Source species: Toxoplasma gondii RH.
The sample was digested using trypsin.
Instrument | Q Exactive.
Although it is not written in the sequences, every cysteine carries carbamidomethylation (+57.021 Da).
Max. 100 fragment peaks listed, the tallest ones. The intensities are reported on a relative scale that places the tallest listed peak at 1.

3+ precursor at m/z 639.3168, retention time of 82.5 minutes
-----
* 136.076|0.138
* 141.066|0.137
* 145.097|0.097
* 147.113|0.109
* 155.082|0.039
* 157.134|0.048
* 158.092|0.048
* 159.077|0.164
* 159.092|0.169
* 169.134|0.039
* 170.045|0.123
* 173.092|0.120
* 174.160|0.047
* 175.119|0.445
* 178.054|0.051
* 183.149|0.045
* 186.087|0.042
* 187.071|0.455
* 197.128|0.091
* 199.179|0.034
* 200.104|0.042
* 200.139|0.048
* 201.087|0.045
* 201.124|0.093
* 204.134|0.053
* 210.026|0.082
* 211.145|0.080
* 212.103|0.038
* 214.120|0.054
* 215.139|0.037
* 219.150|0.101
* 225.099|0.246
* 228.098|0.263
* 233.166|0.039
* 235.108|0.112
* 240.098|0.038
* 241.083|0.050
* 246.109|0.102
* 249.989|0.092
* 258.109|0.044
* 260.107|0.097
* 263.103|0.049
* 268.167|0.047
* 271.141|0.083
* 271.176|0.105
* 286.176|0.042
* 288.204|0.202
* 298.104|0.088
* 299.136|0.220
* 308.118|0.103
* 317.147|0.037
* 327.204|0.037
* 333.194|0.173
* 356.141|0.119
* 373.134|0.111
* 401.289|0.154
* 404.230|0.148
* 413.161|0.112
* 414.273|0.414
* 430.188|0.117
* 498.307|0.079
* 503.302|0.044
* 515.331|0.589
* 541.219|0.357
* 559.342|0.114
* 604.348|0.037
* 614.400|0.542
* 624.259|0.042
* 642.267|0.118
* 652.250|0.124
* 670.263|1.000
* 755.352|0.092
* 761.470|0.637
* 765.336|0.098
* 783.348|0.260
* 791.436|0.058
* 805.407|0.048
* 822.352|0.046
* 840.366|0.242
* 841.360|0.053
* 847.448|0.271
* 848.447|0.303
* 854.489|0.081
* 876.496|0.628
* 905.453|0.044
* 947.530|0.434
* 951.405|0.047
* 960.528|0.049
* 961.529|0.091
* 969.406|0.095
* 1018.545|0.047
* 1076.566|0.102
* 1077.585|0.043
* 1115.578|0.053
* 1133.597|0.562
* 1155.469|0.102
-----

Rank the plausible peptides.
HSMGQEIGEADFVNIIR, 99%

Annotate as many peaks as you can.
158.092  y1-NH3+
159.077  internal-GE-CO
173.092  internal-EA-CO
175.119  y1+
186.087  internal-GQ
187.071  internal-GE
201.087  internal-EA
214.120  internal-VN
225.099  b2+
235.108  internal-DF-CO
240.098  internal-QE-H2O
258.109  internal-QE
263.103  internal-DF
271.176  y2-NH3+
288.204  y2+
327.204  internal-VNI
356.141  b3+
373.134  internal-GEAD
401.289  y3+
413.161  b4+
498.307  y4-NH3+
515.331  y4+
541.219  b5+
614.400  y5+
642.267  a6+
652.250  b6-H2O+
670.263  b6+
755.352  a7+
761.470  y6+
765.336  b7-H2O+
783.348  b7+
822.352  b8-H2O+
840.366  b8+
876.496  y7+
947.530  y8+
951.405  b9-H2O+
969.406  b9+
1076.566  y9+
1115.578  y10-H2O+
1133.597  y10+
1155.469  b11+

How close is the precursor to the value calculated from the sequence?
theoretical_mz=639.3159; error=+1.4 ppm.

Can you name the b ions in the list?
b2, b3, b4, b5, b6, b7, b8, b9 and b11.

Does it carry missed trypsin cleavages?
None present.

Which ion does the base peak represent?
For m/z 670.263, the assignment is b6+: the first 6 residues (HSMGQE), charge 1+.